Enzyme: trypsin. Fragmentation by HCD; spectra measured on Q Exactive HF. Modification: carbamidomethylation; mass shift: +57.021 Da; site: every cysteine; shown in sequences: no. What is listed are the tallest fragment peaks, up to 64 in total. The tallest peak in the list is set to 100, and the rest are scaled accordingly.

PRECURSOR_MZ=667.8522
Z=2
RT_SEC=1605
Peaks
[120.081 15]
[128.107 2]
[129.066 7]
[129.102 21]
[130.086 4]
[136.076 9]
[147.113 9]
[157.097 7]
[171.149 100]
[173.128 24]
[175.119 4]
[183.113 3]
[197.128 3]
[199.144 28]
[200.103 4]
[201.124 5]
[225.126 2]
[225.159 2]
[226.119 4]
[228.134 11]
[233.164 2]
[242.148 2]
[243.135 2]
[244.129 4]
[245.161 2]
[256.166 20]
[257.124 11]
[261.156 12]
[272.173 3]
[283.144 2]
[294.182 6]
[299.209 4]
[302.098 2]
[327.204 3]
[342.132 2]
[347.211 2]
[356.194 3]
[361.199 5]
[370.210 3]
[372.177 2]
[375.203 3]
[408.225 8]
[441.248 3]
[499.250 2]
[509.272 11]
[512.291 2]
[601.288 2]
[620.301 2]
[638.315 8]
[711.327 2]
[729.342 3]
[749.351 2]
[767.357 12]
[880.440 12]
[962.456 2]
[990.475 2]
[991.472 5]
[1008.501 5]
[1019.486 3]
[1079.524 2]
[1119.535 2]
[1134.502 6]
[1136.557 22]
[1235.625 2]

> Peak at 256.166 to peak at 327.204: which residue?
Taking the difference yields 71.038, in agreement with alanine (A), residue mass 71.037.

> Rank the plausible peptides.
VVGAQLEETFNK
Estimated confidence: high, 99%

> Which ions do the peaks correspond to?
147.113 y1
261.156 y2
408.225 y3
509.272 y4
638.315 y5
767.357 y6
880.440 y7
1008.501 y8
1136.557 y10
1235.625 y11
199.144 b2
256.166 b3
327.204 b4
129.102 y1-H2O
130.086 y1-NH3
244.129 y2-NH3
620.301 y5-H2O
749.351 y6-H2O
991.472 y8-NH3
1119.535 y10-NH3
171.149 a2
299.209 a4
129.066 internal-GA
157.097 internal-VG
200.103 internal-AQ
228.134 internal-VGA
242.148 internal-QL
243.135 internal-LE
257.124 internal-GAQ
356.194 internal-VGAQ
370.210 internal-GAQL
372.177 internal-LEE
120.081 F immonium